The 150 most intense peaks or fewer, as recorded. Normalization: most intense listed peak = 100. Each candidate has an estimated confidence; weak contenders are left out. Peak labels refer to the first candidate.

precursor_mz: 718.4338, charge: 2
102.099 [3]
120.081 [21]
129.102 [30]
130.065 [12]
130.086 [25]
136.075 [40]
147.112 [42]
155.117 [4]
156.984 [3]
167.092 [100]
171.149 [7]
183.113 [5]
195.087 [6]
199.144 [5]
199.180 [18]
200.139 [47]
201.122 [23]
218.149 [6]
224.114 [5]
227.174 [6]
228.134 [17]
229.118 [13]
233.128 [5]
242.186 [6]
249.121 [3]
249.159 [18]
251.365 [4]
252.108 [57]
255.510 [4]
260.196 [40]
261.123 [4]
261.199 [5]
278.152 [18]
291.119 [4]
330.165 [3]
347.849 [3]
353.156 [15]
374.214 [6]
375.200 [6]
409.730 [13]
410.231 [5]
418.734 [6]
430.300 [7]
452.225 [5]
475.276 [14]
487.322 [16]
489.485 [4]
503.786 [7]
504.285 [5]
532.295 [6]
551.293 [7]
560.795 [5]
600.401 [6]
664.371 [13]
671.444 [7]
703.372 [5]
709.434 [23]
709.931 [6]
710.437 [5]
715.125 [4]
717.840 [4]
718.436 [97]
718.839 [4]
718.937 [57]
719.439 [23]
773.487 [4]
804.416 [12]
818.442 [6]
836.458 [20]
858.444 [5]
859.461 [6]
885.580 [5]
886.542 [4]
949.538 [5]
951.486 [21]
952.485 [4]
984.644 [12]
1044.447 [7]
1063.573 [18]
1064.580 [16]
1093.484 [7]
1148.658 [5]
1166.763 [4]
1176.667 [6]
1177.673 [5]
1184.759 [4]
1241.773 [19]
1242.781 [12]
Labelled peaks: 147.112 y1; 260.196 y2; 430.300 y4; 487.322 y5; 600.401 y6; 671.444 y7; 885.580 y9; 984.644 y10; 1184.759 y12; 1241.773 y13; 252.108 b2; 353.156 b3; 452.225 b4; 551.293 b5; 664.371 b6; 836.458 b8; 418.734 b8²⁺; 949.538 b9; 475.276 b9²⁺; 503.786 b10²⁺; 1063.573 b11; 532.295 b11²⁺; 1176.667 b12; 129.102 y1-H2O; 130.086 y1-NH3; 242.186 y2-H2O; 1166.763 y12-H2O; 374.214 b7-H2O²⁺; 818.442 b8-H2O; 409.730 b8-H2O²⁺; 167.092 a1; 224.114 a2; 709.434 parent-H2O²⁺; 718.436 parent²⁺; 171.149 int(VV-CO); 183.113 int(TV-H2O); 199.144 int(VV); 199.180 int(IL-CO); 201.122 int(TV); 227.174 int(IL); 228.134 int(LGG); 261.199 y2+i; 410.231 b8-H2O²⁺+i; 504.285 b10²⁺+i; 709.931 parent-H2O²⁺+i; 710.437 parent-H2O²⁺+2i; 718.937 parent²⁺+i; 719.439 parent²⁺+2i; 1064.580 b11+i; 1177.673 b12+i; 1242.781 y13+i
Plausible peptides:
* H(cam)GTVVLTALGGILK (prob. 85%)
* something unlisted (prob. 15%)
Modifications: carbamidomethylation on H1
Protein: Myoglobin (MB, P68082)

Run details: The sample derives from Saccharomyces cerevisiae. The sample: strain: S288c (ATCC 204508); material: tryptic digest of whole cells with spiked-in protein digests; spike-in mixture: sample 1. Digestion protease: trypsin. Precursors were fragmented using HCD; instrument: Q Exactive.